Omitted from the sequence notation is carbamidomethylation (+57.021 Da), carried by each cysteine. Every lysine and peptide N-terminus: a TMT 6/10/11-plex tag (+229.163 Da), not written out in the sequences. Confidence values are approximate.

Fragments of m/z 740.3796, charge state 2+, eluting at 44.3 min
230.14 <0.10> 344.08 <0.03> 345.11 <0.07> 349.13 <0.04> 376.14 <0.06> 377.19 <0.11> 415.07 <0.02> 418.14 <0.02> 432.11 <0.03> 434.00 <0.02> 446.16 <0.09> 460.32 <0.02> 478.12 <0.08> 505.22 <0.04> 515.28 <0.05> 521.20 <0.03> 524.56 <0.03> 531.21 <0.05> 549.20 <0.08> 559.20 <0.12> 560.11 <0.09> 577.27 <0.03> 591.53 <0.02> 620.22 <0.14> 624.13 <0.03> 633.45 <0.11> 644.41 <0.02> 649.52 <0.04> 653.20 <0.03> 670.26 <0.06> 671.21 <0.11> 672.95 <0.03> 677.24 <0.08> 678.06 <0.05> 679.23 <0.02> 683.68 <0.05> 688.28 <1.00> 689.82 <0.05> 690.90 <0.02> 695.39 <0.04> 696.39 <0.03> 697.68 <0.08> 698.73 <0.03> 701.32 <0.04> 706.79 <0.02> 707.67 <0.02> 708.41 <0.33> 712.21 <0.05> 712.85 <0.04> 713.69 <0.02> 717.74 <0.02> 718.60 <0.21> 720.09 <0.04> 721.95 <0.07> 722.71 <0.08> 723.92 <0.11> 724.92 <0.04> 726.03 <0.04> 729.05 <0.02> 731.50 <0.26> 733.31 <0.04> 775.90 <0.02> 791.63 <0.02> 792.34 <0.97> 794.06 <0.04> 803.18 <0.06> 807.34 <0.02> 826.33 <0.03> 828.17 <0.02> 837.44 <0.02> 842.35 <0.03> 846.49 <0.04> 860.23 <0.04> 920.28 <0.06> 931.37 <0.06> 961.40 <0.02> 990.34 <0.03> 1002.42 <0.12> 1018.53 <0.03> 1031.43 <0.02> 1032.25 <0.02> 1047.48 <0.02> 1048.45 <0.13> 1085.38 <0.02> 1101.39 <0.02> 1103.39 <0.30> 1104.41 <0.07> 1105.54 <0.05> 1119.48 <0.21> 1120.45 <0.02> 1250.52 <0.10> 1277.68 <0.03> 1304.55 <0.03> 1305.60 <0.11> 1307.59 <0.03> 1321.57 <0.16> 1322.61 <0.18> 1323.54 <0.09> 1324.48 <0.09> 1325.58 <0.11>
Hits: {"FTAQDQQAWR": "99%"}
Modified residues: only the fixed ones
Chemical formula: C63[13C]4H99N18[15N]O19
Calculated mass: 1478.7469 Da
Error: -1.5 ppm
Explained intensity: 50%
Measured neutral mass: 1478.745 Da
Residues whose order the peaks leave open: none
What each peak is: 344.08 y2-NH3, 349.13 a1, 377.19 b1, 432.11 y3, 478.12 b2, 521.20 a3, 531.21 b3-H2O, 549.20 b3, 670.26 y5-H2O, 671.21 y5-NH3, 677.24 b4, 678.06 b4 M+1, 688.28 y5, 731.50 precursor-H2O++, 792.34 b5, 931.37 y7, 1002.42 y8, 1031.43 b7-NH3, 1032.25 b7-NH3 M+1, 1048.45 b7, 1085.38 y9-H2O, 1101.39 b8-H2O, 1103.39 y9, 1104.41 y9 M+1, 1119.48 b8, 1120.45 b8 M+1, 1305.60 b9

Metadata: The sample was sourced from Sus scrofa domesticus. The sample: material: lung tissue; tmt mix: control and hydrogen sulfide inhalation lung samples; fraction: fraction 4. Peptides were generated by digestion with trypsin. MS/MS on Orbitrap Fusion Lumos, fragmentation by CID. Fragment tolerance: 0.5 m/z.